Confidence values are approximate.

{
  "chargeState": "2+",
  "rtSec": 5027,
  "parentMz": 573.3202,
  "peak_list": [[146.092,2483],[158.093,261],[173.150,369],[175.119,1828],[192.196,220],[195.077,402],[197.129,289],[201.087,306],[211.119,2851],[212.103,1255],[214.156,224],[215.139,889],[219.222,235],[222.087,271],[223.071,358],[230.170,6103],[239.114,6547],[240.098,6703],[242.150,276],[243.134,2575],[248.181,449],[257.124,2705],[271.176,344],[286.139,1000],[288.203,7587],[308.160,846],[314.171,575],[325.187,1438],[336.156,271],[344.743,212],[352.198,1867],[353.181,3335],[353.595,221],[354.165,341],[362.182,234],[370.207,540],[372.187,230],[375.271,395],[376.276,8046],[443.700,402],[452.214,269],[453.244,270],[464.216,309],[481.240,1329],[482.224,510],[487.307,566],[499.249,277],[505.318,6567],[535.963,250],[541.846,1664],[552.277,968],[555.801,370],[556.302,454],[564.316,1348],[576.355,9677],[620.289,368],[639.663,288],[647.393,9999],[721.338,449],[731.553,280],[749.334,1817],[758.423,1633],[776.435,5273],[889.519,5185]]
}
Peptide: QQLEAAEK[TMT6plex]
Match probability: 99%
Mods: a TMT 6/10/11-plex tag on K8
Matched intensity: 73%
Bonds covered: 6 of 7
From protein: CAP-Gly domain-containing linker protein 1 (CLIP1, P30622)
Protein's organism: Homo sapiens
Precursor neutral mass: 1144.626 Da
Order taken from the database: none
Peak identities:
m/z 376.276: y1 +K[TMT6plex]
m/z 505.318: y2 +E
m/z 576.355: y3 +A
m/z 647.393: y4 +A
m/z 776.435: y5 +E
m/z 889.519: y6 +L
m/z 257.124: b2 +QQ
m/z 370.207: b3 +L
m/z 499.249: b4 +E
m/z 487.307: y2-18
m/z 758.423: y5-18
m/z 239.114: b2-18
m/z 240.098: b2-17
m/z 352.198: b3-18
m/z 353.181: b3-17
m/z 481.240: b4-18
m/z 482.224: b4-17
m/z 552.277: b5-18
m/z 564.316: precursor-18^2
m/z 201.087: int. EA
m/z 214.156: int. QL-28
m/z 215.139: int. LE-28
m/z 242.150: int. QL
m/z 243.134: int. LE
m/z 314.171: int. LEA
m/z 230.170: whole tag

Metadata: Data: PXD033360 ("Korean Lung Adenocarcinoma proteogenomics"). Sample from Homo sapiens. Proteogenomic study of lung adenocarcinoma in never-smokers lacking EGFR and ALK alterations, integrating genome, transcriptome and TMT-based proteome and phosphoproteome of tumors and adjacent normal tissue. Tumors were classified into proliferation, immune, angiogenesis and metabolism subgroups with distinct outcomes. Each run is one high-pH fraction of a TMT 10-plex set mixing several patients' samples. Recorded for this sample: material: lung tissue; clinical group: never-smoker lung adenocarcinoma without EGFR or ALK alteration; extract: tryptic peptides, high-pH reversed-phase fraction, global proteome; fraction: 24. Enzyme used for proteolysis: trypsin. MS instrument: Q Exactive | fragmentation: HCD.